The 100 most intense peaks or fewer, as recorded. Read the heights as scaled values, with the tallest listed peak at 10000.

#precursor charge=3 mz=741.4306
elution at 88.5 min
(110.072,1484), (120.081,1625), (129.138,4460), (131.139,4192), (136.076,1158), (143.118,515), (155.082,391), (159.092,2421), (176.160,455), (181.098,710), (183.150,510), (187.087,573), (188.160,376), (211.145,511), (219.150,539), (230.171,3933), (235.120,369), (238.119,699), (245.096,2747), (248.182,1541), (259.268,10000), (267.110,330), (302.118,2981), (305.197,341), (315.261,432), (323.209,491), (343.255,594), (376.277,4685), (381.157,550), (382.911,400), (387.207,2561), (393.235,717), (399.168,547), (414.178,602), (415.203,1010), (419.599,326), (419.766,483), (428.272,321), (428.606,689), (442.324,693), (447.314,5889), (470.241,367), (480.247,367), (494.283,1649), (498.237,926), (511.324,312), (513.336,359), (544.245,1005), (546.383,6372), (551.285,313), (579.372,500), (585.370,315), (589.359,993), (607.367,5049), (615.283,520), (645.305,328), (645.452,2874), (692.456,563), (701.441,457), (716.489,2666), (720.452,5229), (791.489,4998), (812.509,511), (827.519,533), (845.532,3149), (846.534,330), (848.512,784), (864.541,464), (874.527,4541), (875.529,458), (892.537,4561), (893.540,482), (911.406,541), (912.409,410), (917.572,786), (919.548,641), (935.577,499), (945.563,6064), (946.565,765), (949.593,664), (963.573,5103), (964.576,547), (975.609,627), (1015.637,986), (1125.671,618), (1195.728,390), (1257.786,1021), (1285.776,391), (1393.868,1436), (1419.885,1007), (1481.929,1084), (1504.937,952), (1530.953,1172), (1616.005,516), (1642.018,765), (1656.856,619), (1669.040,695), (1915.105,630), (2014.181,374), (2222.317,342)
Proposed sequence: (tmt)-YTLIATAPM(ox)GIEAVVAK(tmt) 0.99
Formula: C96[13C]8H174N20[15N]2O28S
Theoretical neutral mass: 2221.2798 Da
Mass error: -4.4 ppm
Bond coverage: 14 of 16
Source protein: Putative RNA methyltransferase YpsC (ypsC, P50840)
Residues: 4-20
Species: Bacillus subtilis
Residues whose order the peaks leave open: P8-M9, G10-I11
What each peak is:
m/z 129.14: tag reporter
m/z 131.14: tag reporter
m/z 136.08: immonium Y
m/z 230.17: intact tag
m/z 245.10: internal-PM(ox)
m/z 302.12: internal-PM(ox)G
m/z 376.28: y1
m/z 393.24: b1
m/z 415.20: internal-PM(ox)GI
m/z 447.31: y2
m/z 494.28: b2
m/z 544.25: internal-PM(ox)GIE
m/z 546.38: y3
m/z 579.37: a3
m/z 589.36: b3-H2O
m/z 607.37: b3
m/z 615.28: internal-PM(ox)GIEA
m/z 645.45: y4
m/z 692.46: a4
m/z 716.49: y5
m/z 720.45: b4
m/z 791.49: b5
m/z 827.52: y6-H2O
m/z 845.53: y6
m/z 846.53: y6 isotope
m/z 864.54: a6
m/z 874.53: b6-H2O
m/z 875.53: b6-H2O isotope
m/z 892.54: b6
m/z 893.54: b6 isotope
m/z 935.58: a7
m/z 945.56: b7-H2O
m/z 946.57: b7-H2O isotope
m/z 963.57: b7
m/z 964.58: b7 isotope
m/z 1015.64: y8
m/z 1195.73: y10-CH4SO

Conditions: Taxonomy: Bacillus subtilis PY79. The study asks how metabolic differentiation during sporulation, which depends on the mdfA (yjbA) gene, affects the proteome of mature Bacillus subtilis spores. Wild-type and mdfA deletion spores were labelled with two TMT10plex tags (129C and 130N), combined, and split into eight high-pH reversed-phase fractions. Experimental condition: strain: PY79; material: mature spores; extract: high pH reversed-phase peptide fraction; fraction: 6. For digestion, trypsin was used. The measurements were made on Orbitrap Fusion.